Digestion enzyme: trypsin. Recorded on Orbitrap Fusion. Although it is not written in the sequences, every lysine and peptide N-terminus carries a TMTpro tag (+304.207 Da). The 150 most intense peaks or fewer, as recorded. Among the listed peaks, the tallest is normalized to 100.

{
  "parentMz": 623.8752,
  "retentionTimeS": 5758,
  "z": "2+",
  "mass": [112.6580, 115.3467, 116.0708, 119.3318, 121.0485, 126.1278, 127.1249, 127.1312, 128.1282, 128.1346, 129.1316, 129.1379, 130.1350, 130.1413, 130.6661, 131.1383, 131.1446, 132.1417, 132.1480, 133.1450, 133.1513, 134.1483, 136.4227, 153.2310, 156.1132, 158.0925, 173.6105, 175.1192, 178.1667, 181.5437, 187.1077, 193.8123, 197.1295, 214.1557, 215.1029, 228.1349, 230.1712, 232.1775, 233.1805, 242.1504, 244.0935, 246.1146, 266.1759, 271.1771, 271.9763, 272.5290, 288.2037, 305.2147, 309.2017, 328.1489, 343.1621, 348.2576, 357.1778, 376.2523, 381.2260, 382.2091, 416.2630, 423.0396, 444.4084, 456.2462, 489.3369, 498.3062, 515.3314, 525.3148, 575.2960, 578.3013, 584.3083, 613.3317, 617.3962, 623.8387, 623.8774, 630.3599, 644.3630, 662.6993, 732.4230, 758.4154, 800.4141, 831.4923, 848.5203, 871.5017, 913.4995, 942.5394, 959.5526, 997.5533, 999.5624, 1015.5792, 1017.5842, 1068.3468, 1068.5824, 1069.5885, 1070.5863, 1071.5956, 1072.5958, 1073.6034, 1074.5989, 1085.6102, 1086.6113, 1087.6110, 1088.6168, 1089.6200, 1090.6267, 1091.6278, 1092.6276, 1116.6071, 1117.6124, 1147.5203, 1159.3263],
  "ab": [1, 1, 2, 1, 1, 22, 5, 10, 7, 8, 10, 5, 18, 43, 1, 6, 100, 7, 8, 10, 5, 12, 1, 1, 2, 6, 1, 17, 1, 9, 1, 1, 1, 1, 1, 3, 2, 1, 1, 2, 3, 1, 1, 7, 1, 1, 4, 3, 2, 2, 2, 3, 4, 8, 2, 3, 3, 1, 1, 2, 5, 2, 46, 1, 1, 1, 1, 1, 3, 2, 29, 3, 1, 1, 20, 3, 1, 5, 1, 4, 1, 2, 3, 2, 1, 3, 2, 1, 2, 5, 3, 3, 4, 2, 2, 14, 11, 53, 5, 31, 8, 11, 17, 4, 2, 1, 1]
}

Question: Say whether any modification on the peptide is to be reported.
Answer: No, nothing to report.

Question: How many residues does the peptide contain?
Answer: Residues: 8.

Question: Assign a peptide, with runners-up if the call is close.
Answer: {"ALQDVQIR": "99%"}

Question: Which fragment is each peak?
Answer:
175.12 y1
288.20 y2
416.26 y3
515.33 y4
630.36 y5
758.42 y6
871.50 y7
376.25 b1
489.34 b2
617.40 b3
732.42 b4
831.49 b5
959.55 b6
158.09 y1-NH3
271.18 y2-NH3
498.31 y4-NH3
613.33 y5-NH3
348.26 a1
623.88 p^2
343.16 QDV internal
357.18 LQD internal
456.25 LQDV internal
305.21 tag ion
126.13 reporter
127.12 reporter
127.13 reporter
128.13 reporter
128.13 reporter
129.13 reporter
129.14 reporter
130.14 reporter
130.14 reporter
131.14 reporter
131.14 reporter
132.14 reporter
132.15 reporter
133.15 reporter
133.15 reporter
134.15 reporter

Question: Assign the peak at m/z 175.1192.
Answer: It is y1 at m/z 175.1192: the last residue (R), charge 1+.

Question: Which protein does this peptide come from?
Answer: Enhancer of mRNA-decapping protein 4 (Edc4, Q3UJB9), residues 515 to 522.